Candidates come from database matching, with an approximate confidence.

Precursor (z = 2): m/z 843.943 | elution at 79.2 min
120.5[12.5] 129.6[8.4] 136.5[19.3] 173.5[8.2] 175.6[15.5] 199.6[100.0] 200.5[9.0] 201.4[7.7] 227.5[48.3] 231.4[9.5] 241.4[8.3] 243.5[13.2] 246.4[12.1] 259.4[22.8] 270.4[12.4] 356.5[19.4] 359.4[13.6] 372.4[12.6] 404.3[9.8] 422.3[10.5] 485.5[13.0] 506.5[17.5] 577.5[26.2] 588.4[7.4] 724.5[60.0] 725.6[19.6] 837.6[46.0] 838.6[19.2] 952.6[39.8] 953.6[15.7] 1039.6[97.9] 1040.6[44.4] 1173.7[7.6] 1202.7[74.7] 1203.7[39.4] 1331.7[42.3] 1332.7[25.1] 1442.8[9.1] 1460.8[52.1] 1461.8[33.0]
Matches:
1) LIEEYSDIFAFIAR - confident
Chemical formula: C80H119N17O23 | Theoretical neutral mass: 1685.8665 Da | Intensity explained: 85% | Bonds covered: 11 of 13 | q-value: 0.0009 | Stretches of unproven order: A13-R14
Fragment assignments:
120.5[12.5][Imm-F] 129.6[8.4][unassigned] 136.5[19.3][Imm-Y] 173.5[8.2][unassigned] 175.6[15.5][unassigned] 199.6[100.0][a2] 200.5[9.0][unassigned] 201.4[7.7][unassigned] 227.5[48.3][b2] 231.4[9.5][unassigned] 241.4[8.3][unassigned] 243.5[13.2][unassigned] 246.4[12.1][y2] 259.4[22.8][unassigned] 270.4[12.4][unassigned] 356.5[19.4][b3] 359.4[13.6][y3] 372.4[12.6][unassigned] 404.3[9.8][unassigned] 422.3[10.5][unassigned] 485.5[13.0][b4] 506.5[17.5][y4] 577.5[26.2][y5] 588.4[7.4][unassigned] 724.5[60.0][y6] 725.6[19.6][y6 13C] 837.6[46.0][y7] 838.6[19.2][y7 13C] 952.6[39.8][y8] 953.6[15.7][y8 13C] 1039.6[97.9][y9] 1040.6[44.4][y9 13C] 1173.7[7.6][unassigned] 1202.7[74.7][y10] 1203.7[39.4][y10 13C] 1331.7[42.3][y11] 1332.7[25.1][y11 13C] 1442.8[9.1][y12-18] 1460.8[52.1][y12] 1461.8[33.0][y12 13C]

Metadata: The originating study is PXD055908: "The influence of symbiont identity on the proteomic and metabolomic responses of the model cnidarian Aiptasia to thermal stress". This one is from Exaiptasia diaphana. Experimental condition: material: host tissue fraction (symbionts removed). Protease used: trypsin. Measured on Orbitrap Fusion Lumos (HCD). Low-resolution MS/MS; allow 0.5 m/z on fragment masses.